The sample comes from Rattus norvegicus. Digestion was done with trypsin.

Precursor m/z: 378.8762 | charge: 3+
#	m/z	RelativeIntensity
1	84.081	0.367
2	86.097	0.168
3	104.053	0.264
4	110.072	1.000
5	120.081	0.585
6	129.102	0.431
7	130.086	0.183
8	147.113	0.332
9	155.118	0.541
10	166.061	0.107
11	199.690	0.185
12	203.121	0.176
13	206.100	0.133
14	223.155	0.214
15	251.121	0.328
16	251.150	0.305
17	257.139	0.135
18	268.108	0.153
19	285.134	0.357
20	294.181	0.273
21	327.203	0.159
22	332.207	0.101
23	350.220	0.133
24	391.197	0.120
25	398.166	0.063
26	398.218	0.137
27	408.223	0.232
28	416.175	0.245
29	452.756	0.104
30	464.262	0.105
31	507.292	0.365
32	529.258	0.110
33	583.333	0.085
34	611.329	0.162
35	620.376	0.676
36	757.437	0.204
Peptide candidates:
1) VMFHLVNFK: secure
Modifications: none
Mass error: +1.1 ppm
Matched intensity: 80%
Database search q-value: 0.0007
Specificity: one end was not made by the enzyme
Order not fixed by the main ion series: V1-M2
Matched peaks: [(147.113, "y1"), (294.181, "y2"), (408.223, "y3"), (507.292, "y4"), (620.376, "y5"), (757.437, "y6"), (452.756, "y7++"), (129.102, "y1-H2O"), (130.086, "y1-NH3"), (391.197, "y3-NH3"), (203.121, "a2"), (223.155, "int(HL-CO)"), (251.150, "int(HL)"), (257.139, "int(FH-CO)"), (285.134, "int(FH)"), (327.203, "int(LVN)"), (350.220, "int(HLV)"), (398.218, "int(FHL)"), (416.175, "int(MFH)"), (464.262, "int(HLVN)"), (529.258, "int(MFHL)"), (84.081, "immonium K-NH3"), (86.097, "immonium L/I"), (104.053, "immonium M"), (110.072, "immonium H"), (120.081, "immonium F")]